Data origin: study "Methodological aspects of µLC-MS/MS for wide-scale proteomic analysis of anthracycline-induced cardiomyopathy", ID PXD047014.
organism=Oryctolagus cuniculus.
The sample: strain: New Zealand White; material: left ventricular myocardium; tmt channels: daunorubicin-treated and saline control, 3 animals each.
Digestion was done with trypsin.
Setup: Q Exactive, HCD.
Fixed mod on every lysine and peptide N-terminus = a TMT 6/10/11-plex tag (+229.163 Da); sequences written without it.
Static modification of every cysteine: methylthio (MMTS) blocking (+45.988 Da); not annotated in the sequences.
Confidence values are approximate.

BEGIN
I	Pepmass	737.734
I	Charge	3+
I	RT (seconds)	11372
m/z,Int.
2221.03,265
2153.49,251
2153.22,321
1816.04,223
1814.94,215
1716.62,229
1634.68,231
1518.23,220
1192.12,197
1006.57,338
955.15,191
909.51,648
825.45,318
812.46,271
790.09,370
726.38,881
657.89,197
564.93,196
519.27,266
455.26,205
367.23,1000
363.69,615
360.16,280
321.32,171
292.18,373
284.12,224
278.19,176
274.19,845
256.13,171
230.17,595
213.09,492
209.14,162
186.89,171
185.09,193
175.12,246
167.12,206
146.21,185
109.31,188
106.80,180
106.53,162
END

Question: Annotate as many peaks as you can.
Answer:
- y1 +R, 175.12
- y2 +V, 274.19
- y7, 812.46
- y8 +P, 909.51
- y8²⁺, 455.26
- y9 +P, 1006.57
- b1 +H, 367.23
- b4 +PFD, 726.38
- b4²⁺, 363.69
- b5 +V, 825.45
- b7²⁺ +PD, 519.27
- y5-H2O²⁺, 292.18
- int PD-CO, 185.09
- int PD, 213.09
- int PDA, 284.12
- int PFD, 360.16
- intact tag, 230.17

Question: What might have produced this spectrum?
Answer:
* HPFDVPDAPPPPNIVDVR [99%]

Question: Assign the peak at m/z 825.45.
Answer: m/z 825.45, ion b5, the first 5 residues (HPFDV), charge 1+.